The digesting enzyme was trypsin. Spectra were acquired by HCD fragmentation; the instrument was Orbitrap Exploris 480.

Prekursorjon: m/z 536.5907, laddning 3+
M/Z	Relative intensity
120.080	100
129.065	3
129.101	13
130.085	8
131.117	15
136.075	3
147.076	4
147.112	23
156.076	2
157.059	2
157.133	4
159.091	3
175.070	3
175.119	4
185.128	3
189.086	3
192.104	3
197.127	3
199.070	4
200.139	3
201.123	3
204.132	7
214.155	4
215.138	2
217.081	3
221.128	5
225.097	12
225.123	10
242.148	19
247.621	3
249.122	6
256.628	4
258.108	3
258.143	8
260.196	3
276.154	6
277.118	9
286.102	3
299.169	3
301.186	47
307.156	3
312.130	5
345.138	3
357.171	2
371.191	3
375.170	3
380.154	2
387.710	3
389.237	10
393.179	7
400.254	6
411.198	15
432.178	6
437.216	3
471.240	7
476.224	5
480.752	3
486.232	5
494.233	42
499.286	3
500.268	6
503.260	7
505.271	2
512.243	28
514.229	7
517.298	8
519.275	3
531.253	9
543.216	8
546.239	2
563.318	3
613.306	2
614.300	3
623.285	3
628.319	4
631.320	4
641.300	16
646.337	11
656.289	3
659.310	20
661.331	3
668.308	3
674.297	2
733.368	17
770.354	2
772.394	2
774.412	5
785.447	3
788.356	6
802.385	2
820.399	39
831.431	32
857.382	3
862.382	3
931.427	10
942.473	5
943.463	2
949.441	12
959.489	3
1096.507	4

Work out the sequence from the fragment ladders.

For precursor m/z 536.5907 and charge 3+: neutral mass 1606.750 Da.

y ions in order from the C-terminus, measured from water plus a proton (19.018):
y1 147.112: +128.094 = K
y2 276.154: +129.042 = E
y3 389.237: +113.083 = L/I
y4 517.298: +128.061 = Q
y5 646.337: +129.039 = E
y6 733.368: +87.031 = S
y7 820.399: +87.031 = S
y8 949.441: +129.042 = E
y9 1096.507: +147.066 = F
Final y -> MH+: 511.25 = an open gap

The b series goes from the N-terminus, and its starting value is a proton (1.007):
b2 225.097: +224.090 = a mass that would fit H + S
b3 312.130: +87.033 = S
b4 411.198: +99.068 = V
b5 512.243: +101.045 = T
b6 659.310: +147.067 = F
b7 788.356: +129.046 = E

That gives <gap 224.090>SVTFESSEQLEK; these steps do not settle the rest. Mass does not tell L from I, so L stands for either.

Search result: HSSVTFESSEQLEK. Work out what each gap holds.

The gap of 224.090 is HS, calculated 224.091.
Calculated mass 1606.747 Da; observed 1606.750 Da.

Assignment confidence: very high, 99%
Fragment ions:
F immonium	120.080
b5-H2O	494.233
y7	820.399
b5	512.243
y1	147.112
b6	659.310
int QL	242.148
y6	733.368
b6-H2O	641.300
b4	411.198
y1-H2O	129.101
b2	225.097
y8	949.441
y5	646.337
y8-H2O	931.427
y3	389.237
int FE	277.118
y1-NH3	130.085
y4	517.298
y2-H2O	258.143
y4-NH3	500.268
y2	276.154
b7	788.356
int TF	249.122
b3	312.130
int TF-CO	221.128
a6	631.320
int QL-CO	214.155
int SS-CO	147.076
y9	1096.507
int ES-H2O	199.070
b5²⁺	256.628
b5-H2O²⁺	247.621
int ES-CO	189.086
int SEQ	345.138
y4-H2O	499.286
int EQ	258.108
int VT	201.123
int ES	217.081
int EQL	371.191
b8-H2O	857.382
int SS	175.070
int SS-H2O	157.059
y7-H2O	802.385